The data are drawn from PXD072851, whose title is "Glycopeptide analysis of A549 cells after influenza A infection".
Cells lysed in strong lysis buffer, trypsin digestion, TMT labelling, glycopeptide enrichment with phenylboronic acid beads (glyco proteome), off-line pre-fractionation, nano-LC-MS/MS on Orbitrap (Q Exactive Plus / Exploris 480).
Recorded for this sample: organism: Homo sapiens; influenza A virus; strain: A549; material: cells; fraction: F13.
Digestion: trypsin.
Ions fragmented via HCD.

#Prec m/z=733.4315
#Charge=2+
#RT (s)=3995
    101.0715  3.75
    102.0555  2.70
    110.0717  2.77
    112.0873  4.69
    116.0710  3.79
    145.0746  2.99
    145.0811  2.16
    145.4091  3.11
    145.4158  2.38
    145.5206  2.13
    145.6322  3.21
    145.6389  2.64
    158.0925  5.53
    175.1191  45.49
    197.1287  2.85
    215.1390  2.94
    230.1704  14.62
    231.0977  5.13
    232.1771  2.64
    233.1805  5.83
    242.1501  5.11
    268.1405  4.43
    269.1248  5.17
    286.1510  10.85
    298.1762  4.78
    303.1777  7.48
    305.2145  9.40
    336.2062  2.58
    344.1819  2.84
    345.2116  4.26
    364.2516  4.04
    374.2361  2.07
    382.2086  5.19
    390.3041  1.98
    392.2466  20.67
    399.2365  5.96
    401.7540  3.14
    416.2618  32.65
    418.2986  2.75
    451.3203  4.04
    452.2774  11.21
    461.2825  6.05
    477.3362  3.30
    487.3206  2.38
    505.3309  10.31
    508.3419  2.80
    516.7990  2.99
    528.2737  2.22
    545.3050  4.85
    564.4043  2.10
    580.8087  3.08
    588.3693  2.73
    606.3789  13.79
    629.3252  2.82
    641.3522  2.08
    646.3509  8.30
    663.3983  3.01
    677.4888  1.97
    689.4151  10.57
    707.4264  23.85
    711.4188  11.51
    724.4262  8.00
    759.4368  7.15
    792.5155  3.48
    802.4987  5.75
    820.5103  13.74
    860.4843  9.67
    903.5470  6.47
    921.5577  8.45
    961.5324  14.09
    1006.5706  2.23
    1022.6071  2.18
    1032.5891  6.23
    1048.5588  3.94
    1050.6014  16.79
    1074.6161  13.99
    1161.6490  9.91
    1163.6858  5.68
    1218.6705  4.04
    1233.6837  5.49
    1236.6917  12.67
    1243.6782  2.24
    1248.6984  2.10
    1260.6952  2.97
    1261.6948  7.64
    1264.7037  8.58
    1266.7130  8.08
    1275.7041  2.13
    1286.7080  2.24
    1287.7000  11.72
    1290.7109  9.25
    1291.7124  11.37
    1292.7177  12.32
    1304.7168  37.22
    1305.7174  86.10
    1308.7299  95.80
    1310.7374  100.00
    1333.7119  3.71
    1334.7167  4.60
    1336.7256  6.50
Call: [+304.2071]-SLTTITELQR
How sure: confident
Modifications: a TMTpro tag on the N-terminus; Chemical formula: C57[13C]7H113N15[15N]2O21; Error: +0.8 ppm; Cleavages seen: 9 of 9; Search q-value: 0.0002; Source protein: Uveal autoantigen with coiled-coil domains and ankyrin repeats (UACA, Q9BZF9); Taxon: Homo sapiens; Precursor neutral mass: 1464.848 Da
Annotation: y1 175.1191, y3 416.2618, b4 707.4264, b1 392.2466, b7 1050.6014, y8 961.5324, y9 1074.6161, b3 606.3789, b5 820.5103, y2-NH3 286.1510, b4-H2O 689.4151, b2 505.3309, y7 860.4843, cleaved tag 305.2145, b6 921.5577, y5 646.3509, p-H2O++ 724.4262, y2 303.1777, y6 759.4368, b6-H2O 903.5470, b7-H2O 1032.5891, y3-NH3 399.2365, b5-H2O 802.4987, b8 1163.6858, y1-NH3 158.0925, y4 545.3050, immonium R-NH3 112.0873, a1 364.2516, immonium Q 101.0715, a5 792.5155, a2 477.3362, internal ITE 344.1819, y5-NH3 629.3252, b3-H2O 588.3693, immonium E 102.0555, b2-H2O 487.3206, y4-NH3 528.2737, a7 1022.6071